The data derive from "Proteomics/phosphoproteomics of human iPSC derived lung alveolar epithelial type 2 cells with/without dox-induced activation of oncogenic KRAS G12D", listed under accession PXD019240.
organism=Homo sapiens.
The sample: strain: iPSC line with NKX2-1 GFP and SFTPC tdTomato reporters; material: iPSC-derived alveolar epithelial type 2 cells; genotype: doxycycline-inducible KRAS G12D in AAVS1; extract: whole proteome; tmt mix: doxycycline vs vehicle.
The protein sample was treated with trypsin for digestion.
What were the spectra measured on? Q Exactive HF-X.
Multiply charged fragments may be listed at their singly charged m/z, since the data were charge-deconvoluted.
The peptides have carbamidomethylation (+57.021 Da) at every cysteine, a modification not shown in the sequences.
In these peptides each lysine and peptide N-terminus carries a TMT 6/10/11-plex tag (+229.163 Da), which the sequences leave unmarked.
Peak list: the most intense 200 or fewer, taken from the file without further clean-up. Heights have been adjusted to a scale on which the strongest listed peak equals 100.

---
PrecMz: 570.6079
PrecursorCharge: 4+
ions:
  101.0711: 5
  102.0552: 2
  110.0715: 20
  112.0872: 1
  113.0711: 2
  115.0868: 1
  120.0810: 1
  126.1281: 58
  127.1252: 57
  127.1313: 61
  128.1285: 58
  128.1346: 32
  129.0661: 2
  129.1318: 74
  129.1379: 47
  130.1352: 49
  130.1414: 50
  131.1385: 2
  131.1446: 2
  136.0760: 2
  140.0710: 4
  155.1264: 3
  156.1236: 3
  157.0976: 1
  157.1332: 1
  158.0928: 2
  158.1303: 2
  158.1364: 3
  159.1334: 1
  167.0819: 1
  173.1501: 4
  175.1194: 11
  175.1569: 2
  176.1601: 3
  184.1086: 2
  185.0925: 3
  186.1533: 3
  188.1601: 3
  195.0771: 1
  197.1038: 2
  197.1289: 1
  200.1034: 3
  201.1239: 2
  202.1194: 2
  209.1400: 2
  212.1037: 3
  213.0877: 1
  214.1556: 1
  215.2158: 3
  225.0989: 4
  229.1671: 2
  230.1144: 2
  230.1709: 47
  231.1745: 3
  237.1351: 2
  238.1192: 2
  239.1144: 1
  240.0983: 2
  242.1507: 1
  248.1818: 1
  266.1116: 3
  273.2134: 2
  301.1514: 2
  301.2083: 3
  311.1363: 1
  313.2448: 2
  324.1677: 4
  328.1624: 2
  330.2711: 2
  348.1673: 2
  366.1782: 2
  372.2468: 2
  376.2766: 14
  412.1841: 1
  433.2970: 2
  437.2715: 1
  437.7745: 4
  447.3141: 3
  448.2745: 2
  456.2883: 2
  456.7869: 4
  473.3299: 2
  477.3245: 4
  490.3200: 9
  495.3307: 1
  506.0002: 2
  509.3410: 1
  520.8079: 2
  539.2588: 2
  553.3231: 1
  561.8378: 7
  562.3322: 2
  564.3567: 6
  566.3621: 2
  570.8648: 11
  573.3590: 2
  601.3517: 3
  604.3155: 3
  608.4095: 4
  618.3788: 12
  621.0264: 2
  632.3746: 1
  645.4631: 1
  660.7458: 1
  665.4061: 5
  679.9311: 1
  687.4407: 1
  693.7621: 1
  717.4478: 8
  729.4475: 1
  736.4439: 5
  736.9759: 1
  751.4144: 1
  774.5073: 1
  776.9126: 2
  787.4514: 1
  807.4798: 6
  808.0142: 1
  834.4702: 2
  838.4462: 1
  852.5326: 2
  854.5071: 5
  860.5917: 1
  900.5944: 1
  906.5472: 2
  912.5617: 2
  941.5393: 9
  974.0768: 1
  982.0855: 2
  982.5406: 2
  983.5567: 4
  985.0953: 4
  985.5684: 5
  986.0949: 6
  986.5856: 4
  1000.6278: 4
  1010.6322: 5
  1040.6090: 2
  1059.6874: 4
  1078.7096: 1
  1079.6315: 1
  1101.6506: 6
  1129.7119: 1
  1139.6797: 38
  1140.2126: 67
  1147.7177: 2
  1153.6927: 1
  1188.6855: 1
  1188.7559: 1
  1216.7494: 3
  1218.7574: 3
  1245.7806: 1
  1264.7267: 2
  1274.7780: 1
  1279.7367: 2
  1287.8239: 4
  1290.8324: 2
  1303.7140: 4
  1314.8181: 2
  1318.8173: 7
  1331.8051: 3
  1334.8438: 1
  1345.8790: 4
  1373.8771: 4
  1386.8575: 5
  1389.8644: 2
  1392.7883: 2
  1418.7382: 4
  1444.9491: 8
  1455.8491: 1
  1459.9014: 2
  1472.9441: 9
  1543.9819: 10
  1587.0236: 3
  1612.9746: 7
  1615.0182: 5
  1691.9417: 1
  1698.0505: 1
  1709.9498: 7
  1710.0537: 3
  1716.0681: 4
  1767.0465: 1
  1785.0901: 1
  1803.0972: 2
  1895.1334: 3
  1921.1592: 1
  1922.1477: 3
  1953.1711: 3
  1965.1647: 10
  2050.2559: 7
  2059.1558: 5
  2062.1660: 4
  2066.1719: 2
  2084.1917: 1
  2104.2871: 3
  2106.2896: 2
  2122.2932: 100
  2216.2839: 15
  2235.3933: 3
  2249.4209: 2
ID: AASEKKAVAATSTK (prob. 0.90)
Mods: only the fixed ones
Precursor error: -0.3 ppm
Share of listed intensity explained: 54%
Bond coverage: 10 of 13
Measured neutral mass: 2278.402 Da
Order not shown by the fragments: S3-K5, K6-A7
Ion assignments: immonium E (102.06), reporter (126.13), reporter (127.13), reporter (127.13), reporter (128.13), reporter (128.13), reporter (129.13), reporter (129.14), reporter (130.14), reporter (130.14), reporter (131.14), reporter (131.14), cleaved tag (230.17), cleaved tag M+1 (231.17), a1 (273.21), b1 (301.21), b2 (372.25), y1 (376.28), y2 (477.32), y3 (564.36), y4 (665.41), b7 2+ (687.44), y5 (736.44), b8 2+ (736.98), y6 (807.48), b10 2+ (808.01), y7 (906.55), p 2+ (1140.21), y9 (1334.84), a7 (1345.88), b7 (1373.88), a8 (1444.95), b8 (1472.94), b9 (1543.98), a10 (1587.02), b10 (1615.02), b11-H2O (1698.05), b11 (1716.07), b12-H2O (1785.09), b12 (1803.10)